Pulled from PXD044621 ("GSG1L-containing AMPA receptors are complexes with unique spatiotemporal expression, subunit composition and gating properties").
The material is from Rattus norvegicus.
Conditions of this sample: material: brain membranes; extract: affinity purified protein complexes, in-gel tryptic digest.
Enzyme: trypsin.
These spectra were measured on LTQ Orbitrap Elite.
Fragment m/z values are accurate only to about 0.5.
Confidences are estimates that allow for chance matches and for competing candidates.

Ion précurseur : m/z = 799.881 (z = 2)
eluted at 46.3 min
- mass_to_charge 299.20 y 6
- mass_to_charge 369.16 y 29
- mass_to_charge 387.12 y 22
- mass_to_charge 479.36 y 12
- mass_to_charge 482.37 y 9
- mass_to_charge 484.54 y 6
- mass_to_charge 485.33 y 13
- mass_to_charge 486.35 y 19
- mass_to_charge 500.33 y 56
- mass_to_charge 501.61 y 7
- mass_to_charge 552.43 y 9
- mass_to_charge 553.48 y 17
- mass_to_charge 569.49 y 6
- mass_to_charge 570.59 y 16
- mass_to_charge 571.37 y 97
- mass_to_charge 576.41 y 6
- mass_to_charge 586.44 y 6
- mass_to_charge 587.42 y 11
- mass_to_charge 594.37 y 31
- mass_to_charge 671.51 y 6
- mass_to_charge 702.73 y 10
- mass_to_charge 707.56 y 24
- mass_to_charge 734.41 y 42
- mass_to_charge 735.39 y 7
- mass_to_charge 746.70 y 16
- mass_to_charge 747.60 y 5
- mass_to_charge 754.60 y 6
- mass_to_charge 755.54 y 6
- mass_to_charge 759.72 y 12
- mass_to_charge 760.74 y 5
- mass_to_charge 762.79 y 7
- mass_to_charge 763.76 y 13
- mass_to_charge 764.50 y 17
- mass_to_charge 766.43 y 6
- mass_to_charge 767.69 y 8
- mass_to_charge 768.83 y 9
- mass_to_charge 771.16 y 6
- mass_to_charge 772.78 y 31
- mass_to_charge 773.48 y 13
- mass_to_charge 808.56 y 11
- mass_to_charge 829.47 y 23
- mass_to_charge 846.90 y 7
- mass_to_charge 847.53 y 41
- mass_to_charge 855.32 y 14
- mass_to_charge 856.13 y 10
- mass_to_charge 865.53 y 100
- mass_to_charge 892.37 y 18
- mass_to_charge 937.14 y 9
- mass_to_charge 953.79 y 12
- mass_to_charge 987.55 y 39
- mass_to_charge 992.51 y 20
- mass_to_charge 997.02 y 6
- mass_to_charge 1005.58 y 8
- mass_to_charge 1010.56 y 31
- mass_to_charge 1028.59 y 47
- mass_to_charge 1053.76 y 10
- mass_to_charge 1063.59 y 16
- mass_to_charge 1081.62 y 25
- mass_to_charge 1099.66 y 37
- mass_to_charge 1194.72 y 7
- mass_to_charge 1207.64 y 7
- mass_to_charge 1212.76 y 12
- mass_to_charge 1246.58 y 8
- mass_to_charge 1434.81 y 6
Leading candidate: [Formyl]-QTEIAYGTLDSGSTK (high, 90%)
Modifications: formylation on the N-terminus | Intensity explained: 61% | Cleavages seen: 10 of 14 | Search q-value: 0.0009 | Order not shown by the fragments: Q1-T2, G12-K15
Ion assignments:
- 369.16: b3-H2O
- 387.12: b3
- 479.36: y5
- 482.37: b4-H2O
- 500.33: b4
- 553.48: b5-H2O
- 571.37: b5
- 576.41: y6-H2O
- 594.37: y6
- 671.51: y13(2+)
- 707.56: y7
- 734.41: b6
- 735.39: b6+i
- 773.48: b7-H2O
- 808.56: y8
- 865.53: y9
- 892.37: b8
- 987.55: b9-H2O
- 1005.58: b9
- 1028.59: y10
- 1081.62: y11-H2O
- 1099.66: y11
- 1194.72: y12-H2O
- 1207.64: b11
- 1212.76: y12
- 1246.58: b12-H2O
- 1434.81: b14-H2O